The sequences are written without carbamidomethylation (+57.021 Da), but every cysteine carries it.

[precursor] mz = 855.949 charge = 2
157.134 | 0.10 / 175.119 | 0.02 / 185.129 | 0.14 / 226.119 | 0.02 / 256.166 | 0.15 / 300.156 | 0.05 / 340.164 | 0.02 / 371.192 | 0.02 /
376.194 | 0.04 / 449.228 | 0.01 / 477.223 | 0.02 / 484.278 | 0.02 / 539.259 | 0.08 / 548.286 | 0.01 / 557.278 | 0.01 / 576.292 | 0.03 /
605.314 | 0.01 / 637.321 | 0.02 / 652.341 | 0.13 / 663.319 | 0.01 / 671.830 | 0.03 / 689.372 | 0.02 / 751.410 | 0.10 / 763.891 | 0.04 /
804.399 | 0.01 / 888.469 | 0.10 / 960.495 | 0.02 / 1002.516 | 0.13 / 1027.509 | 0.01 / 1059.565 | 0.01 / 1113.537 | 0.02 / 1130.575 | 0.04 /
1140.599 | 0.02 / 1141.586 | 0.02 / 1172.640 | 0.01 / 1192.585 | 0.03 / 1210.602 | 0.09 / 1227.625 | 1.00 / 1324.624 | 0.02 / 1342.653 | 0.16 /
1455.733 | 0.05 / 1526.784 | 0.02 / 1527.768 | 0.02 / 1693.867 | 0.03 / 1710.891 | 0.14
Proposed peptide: AIALDPQNHVLYSNR
Probability: 0.99
Formula: C75H119N23O23
Matched intensity: 93%
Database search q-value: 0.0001
Protein's organism: Trichoplusia ni
Order taken from the database: A1-I2, S13-N14
Annotated peaks: 175.12: y1; 376.19: y3; 539.26: y4; 652.34: y5; 751.41: y6; 888.47: y7; 1002.52: y8; 1130.58: y9; 1227.63: y10; 1342.65: y11; 671.83: y11++; 1455.73: y12; 1526.78: y13; 763.89: y13++; 185.13: b2; 256.17: b3; 484.28: b5; 960.50: b9; 1059.57: b10; 1172.64: b11; 1113.54: y9-NH3; 557.28: y9-NH3++; 1210.60: y10-NH3; 605.31: y10-H2O++; 663.32: y11-NH3++; 157.13: a2; 1710.89: precursor; 226.12: int(PQ); 300.16: int(ALD); 340.16: int(PQN); 477.22: int(PQNH); 576.29: int(PQNHV); 689.37: int(PQNHVL)

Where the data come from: Species listed for the study: Spodoptera frugiperda and Trichoplusia ni. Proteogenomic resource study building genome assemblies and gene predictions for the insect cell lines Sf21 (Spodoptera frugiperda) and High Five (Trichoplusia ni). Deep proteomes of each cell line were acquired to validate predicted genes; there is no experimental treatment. Experimental condition: strain: High Five; material: cells; extract: tryptic peptides, high pH reversed-phase prefractionated; method: MaxQuant Andromeda peak list, HCD FTMS. The peptides come from proteins digested with trypsin. Multiply charged fragments may be listed at their singly charged m/z, since the data were charge-deconvoluted.